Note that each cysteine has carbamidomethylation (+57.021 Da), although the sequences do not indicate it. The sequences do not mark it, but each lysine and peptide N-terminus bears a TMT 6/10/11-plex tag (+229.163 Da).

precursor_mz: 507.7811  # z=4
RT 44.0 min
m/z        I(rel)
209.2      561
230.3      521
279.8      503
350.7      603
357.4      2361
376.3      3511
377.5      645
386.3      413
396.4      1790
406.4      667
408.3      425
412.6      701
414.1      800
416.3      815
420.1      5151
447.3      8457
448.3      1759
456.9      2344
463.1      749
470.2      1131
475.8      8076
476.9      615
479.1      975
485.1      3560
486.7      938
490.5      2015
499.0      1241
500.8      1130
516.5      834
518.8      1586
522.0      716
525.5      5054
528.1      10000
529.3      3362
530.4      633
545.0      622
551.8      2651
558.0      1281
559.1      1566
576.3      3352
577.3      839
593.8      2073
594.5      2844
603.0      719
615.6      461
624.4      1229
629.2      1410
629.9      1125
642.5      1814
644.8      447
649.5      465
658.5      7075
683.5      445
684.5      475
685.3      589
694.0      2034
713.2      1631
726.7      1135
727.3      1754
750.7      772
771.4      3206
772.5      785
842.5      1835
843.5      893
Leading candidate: DAILEAHHAQHEAK (99%)
Calculated mass: 2027.0954 Da; Precursor error: -0.1 ppm; Share of listed intensity explained: 64%; Protein: P protein (PAPYR_8944, A0ABQ8U9I5); Species: Paratrimastix pyriformis; Precursor neutral mass: 2027.095 Da; Residues the ladder does not order: D1-A2
Marked peaks:
mz,ion
357.4,y4(2+)
376.3,y1
377.5,y1 isotope
416.3,b2
420.1,y9(3+)
447.3,y2
448.3,y2 isotope
456.9,y6(2+) or y10-18(3+)
485.1,b11(3+)
490.5,b7(2+)
500.8,y11(3+)
525.5,y7(2+)
528.1,b12(3+)
559.1,b8(2+)
576.3,y3
577.3,y3 isotope
593.8,y8(2+)
594.5,b9(2+)
624.4,b4-18
629.2,y9(2+)
642.5,b4
658.5,b10(2+)
694.0,y10(2+)
771.4,b5
772.5,b5 isotope
842.5,b6 or y13(2+)

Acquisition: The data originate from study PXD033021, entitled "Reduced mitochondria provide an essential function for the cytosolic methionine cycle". Organism: Paratrimastix pyriformis. Sample conditions: material: cells; tmt channels: differential centrifugation subcellular fractions (LOPIT). The peptides come from proteins digested with trypsin. Measured on Orbitrap Fusion (CID). Low-resolution MS/MS; allow 0.5 m/z on fragment masses.